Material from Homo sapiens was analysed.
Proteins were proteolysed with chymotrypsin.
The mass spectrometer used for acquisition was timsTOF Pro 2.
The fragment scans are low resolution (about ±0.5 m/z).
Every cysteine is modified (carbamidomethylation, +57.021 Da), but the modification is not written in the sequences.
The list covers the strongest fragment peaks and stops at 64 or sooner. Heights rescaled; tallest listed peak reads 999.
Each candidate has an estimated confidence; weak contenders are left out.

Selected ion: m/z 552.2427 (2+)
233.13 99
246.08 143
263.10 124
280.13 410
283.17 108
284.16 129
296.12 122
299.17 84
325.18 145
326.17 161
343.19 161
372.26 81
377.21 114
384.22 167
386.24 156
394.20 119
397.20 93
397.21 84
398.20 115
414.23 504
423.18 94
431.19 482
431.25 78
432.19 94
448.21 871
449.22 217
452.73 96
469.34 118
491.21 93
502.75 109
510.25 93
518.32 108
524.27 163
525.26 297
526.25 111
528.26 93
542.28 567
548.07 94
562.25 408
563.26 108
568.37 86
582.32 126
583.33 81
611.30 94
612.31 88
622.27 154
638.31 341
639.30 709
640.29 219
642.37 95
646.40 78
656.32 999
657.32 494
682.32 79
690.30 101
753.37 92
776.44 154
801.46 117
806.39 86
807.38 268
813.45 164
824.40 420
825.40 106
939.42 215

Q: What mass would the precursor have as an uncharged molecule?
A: Result 1102.471 Da; calc: (m/z − 1.00728) × 2.

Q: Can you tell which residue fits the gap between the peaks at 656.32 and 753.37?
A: The residue matching the gap of 97.05 is proline (P), residue mass 97.05.

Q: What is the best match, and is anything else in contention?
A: QDVAQNPANM[Oxidation], confident

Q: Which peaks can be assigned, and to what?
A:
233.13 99 ?
246.08 143 ?
263.10 124 y2-NH3
280.13 410 y2
283.17 108 ?
284.16 129 ?
296.12 122 ?
299.17 84 ?
325.18 145 b3-H2O
326.17 161 b3-NH3
343.19 161 b3
372.26 81 ?
377.21 114 ?
384.22 167 ?
386.24 156 a4
394.20 119 ?
397.20 93 b4-NH3
397.21 84 ?
398.20 115 ?
414.23 504 b4
423.18 94 ?
431.19 482 y4-NH3
431.25 78 ?
432.19 94 ?
448.21 871 y4
449.22 217 y4 iso1
452.73 96 ?
469.34 118 ?
491.21 93 ?
502.75 109 ?
510.25 93 ?
518.32 108 ?
524.27 163 b5-H2O
525.26 297 b5-NH3
526.25 111 b5-NH3 iso1
528.26 93 ?
542.28 567 b5
548.07 94 ?
562.25 408 y5
563.26 108 y5 iso1
568.37 86 ?
582.32 126 ?
583.33 81 ?
611.30 94 ?
612.31 88 ?
622.27 154 ?
638.31 341 b6-H2O
639.30 709 b6-NH3
640.29 219 b6-NH3 iso1
642.37 95 ?
646.40 78 ?
656.32 999 b6
657.32 494 b6 iso1
682.32 79 ?
690.30 101 y6
753.37 92 b7
776.44 154 ?
801.46 117 ?
806.39 86 b8-H2O
807.38 268 b8-NH3
813.45 164 ?
824.40 420 b8
825.40 106 b8 iso1
939.42 215 ?

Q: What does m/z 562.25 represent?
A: It is y5 at m/z 562.25: the last 5 residues (NPANM), charge 1+.

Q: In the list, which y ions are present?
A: y2, y4, y5 and y6.

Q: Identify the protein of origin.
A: Putative protein FAM10A5 (ST13P5, Q8NFI4), residues 336 to 345 (other genes whose proteins hold it: 1).